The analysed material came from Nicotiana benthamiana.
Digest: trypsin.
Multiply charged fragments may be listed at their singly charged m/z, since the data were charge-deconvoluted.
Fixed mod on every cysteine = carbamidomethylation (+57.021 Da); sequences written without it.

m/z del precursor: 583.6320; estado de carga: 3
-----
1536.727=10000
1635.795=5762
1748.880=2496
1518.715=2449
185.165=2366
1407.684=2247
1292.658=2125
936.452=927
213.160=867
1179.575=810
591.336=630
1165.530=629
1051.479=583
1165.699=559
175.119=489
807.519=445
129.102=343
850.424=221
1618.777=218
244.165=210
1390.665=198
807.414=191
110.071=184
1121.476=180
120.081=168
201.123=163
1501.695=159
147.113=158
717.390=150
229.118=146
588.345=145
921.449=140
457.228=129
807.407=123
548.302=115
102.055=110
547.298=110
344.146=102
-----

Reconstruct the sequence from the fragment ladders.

The precursor ion (m/z 583.6320, charge 3+) has a neutral mass of 1747.874 Da.

In the y series, reading runs from the C-terminus and begins at water plus a proton (19.018):
y1 175.119: +156.101 = R
y? 591.336: +416.217 = a stretch that the mass alone does not identify
y? 807.414: +216.078 = a gap that fits D + T, or E + S (order open)
y? 936.452: +129.038 = E
y? 1051.479: +115.027 = D
y? 1179.575: +128.096 = K
y? 1292.658: +113.083 = L/I
y? 1407.684: +115.026 = D
y? 1536.727: +129.043 = E
y? 1635.795: +99.068 = V
Mass difference, last y ion to MH+: 113.09 = L/I

b-ion series, N-terminus onward, starting at 1.007 (a proton):
b2 213.160: +212.153 = a gap that fits L/I + V (order open)
b4 457.228: +244.068 = a gap that fits D + E (order open)

These singly charged ions give only part of the sequence: LVEDLKDE<gap 216.078><gap 416.217>R. Leu and Ile weigh the same, so both are written L.

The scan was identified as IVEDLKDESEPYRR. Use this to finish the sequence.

SE weighs 216.075, for the gap of 216.078.
PYR weighs 416.217, for the gap of 416.217.
Total: 1747.874 Da calculated, 1747.874 Da from the precursor.

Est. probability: 0.99
Ions assigned: 175.119 y1; 591.336 y4; 807.414 y6; 936.452 y7; 1051.479 y8; 1179.575 y9; 1292.658 y10; 1407.684 y11; 1536.727 y12; 1635.795 y13; 213.160 b2; 457.228 b4; 1390.665 y11-NH3; 1518.715 y12-H2O; 1618.777 y13-NH3; 185.165 a2; 1748.880 precursor; 201.123 internal VE-CO; 229.118 internal VE; 344.146 internal VED; 102.055 immonium E